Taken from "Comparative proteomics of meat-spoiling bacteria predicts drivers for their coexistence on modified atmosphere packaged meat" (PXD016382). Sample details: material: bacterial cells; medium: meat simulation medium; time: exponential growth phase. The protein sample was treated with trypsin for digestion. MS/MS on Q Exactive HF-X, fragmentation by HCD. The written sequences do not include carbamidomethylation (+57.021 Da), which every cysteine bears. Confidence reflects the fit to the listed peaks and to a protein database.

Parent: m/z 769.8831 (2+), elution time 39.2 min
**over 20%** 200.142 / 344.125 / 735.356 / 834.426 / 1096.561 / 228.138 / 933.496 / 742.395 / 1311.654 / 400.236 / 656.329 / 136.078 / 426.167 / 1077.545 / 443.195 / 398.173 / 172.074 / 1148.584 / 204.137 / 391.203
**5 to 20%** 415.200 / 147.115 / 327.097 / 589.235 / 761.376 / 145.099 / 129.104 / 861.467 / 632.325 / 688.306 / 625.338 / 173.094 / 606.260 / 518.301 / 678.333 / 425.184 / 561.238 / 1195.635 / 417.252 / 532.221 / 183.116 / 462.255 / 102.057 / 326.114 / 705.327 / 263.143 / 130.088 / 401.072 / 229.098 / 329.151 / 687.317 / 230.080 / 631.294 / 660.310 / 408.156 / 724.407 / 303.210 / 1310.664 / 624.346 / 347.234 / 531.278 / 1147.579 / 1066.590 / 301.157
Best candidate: NGGDVYVVGCTNVGK - fairly high, 90%
Mods: only the fixed ones | Molecular formula: C64H103N19O23S | Theoretical neutral mass: 1537.7195 Da | Intensity explained: 55% | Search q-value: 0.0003 | Organism: Brochothrix thermosphacta | Measured neutral mass: 1537.752 Da | Residues the ladder does not order: N1-G2
Matched peaks: 129.104 -> y1-H2O | 130.088 -> y1-NH3 | 136.078 -> Imm-Y | 147.115 -> y1 | 172.074 -> b2 | 204.137 -> y2 | 229.098 -> b3 | 230.080 -> internal GGD | 263.143 -> internal VY | 303.210 -> y3 | 326.114 -> b4-H2O | 327.097 -> b4-NH3 | 329.151 -> internal GGDV | 344.125 -> b4 | 415.200 -> a5 | 417.252 -> y4 | 425.184 -> b5-H2O | 426.167 -> b5-NH3 | 443.195 -> b5 | 518.301 -> y5 | 589.235 -> b6-NH3 | 606.260 -> b6 | 678.333 -> y6 | 687.317 -> b7-H2O | 688.306 -> b7-NH3 | 705.327 -> b7 | 735.356 -> y7 | 834.426 -> y8 | 933.496 -> y9 | 1096.561 -> y10 | 1195.635 -> y11 | 1310.664 -> y12